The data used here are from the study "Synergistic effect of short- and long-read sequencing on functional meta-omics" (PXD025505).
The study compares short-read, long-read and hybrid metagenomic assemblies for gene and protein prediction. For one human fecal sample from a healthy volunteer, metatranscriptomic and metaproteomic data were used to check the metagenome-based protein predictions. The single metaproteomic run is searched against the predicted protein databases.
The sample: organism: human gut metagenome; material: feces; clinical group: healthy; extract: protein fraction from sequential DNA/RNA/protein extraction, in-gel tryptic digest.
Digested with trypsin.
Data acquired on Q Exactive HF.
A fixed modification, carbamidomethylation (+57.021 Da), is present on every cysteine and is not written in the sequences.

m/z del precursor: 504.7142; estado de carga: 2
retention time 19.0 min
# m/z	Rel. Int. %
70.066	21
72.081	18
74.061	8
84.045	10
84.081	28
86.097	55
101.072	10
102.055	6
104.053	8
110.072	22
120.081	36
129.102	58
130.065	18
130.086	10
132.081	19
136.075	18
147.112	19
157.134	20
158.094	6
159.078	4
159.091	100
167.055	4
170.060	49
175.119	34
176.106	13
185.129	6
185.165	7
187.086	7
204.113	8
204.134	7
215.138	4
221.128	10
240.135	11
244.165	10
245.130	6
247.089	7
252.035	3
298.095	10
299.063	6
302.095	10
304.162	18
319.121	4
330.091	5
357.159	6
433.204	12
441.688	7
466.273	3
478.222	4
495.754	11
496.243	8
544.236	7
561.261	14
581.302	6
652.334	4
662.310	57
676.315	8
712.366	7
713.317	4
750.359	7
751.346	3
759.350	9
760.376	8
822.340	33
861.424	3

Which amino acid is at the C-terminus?
Arginine, i.e. R.

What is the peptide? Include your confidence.
WCTQEER - 0.99

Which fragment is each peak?
74.061 = imm. T, 84.045 = imm. E-H2O, 101.072 = imm. Q, 102.055 = imm. E, 158.094 = y1-NH3, 159.091 = imm. W, 175.119 = y1, 304.162 = y2, 319.121 = a2, 433.204 = y3, 544.236 = y4-NH3, 561.261 = y4, 662.310 = y5, 822.340 = y6

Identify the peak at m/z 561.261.
Peak m/z 561.261 -> y4: the last 4 residues (QEER), charge 1+.

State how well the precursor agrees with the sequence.
The calculated m/z equals 504.7138; accordingly, the error equals +0.8 ppm.

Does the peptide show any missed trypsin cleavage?
It has none.

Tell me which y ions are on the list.
y1, y2, y3, y4, y5 and y6.